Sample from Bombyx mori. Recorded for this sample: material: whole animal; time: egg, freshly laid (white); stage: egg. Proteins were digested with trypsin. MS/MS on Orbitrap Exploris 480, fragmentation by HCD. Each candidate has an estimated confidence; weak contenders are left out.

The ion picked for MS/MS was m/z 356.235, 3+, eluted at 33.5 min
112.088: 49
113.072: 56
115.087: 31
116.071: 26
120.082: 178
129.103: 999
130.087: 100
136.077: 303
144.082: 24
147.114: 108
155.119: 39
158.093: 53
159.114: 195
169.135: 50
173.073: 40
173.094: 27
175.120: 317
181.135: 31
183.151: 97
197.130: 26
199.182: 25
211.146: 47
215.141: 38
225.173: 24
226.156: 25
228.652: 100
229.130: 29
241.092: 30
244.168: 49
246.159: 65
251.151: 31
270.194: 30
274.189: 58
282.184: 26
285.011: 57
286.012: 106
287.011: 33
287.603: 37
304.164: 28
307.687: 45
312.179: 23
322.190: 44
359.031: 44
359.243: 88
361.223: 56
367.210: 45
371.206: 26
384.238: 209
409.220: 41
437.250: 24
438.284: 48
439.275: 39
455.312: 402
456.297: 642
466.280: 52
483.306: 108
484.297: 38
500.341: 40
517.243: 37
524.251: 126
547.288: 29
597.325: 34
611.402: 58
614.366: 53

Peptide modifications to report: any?
None to report.

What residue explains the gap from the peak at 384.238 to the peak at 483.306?
gap=99.068; residue=valine (V); residue mass=99.068

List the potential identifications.
RLNVKPIAR (confidence 99%)

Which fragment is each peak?
- immonium R-NH3, 112.088
- y(1)-NH3, 158.093
- y(1), 175.120
- y(4)^2+, 228.652
- y(2)-NH3, 229.130
- y(2), 246.159
- b(2), 270.194
- PIA internal, 282.184
- y(3), 359.243
- b(3)-NH3, 367.210
- b(3), 384.238
- b(8)-NH3^2+, 438.284
- y(4)-NH3, 439.275
- a(4), 455.312
- y(4), 456.297
- b(4)-NH3, 466.280
- b(4), 483.306
- b(5), 611.402

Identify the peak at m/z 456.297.
What appears at m/z 456.297 is y(4), namely the last 4 residues (PIAR), charge 1+.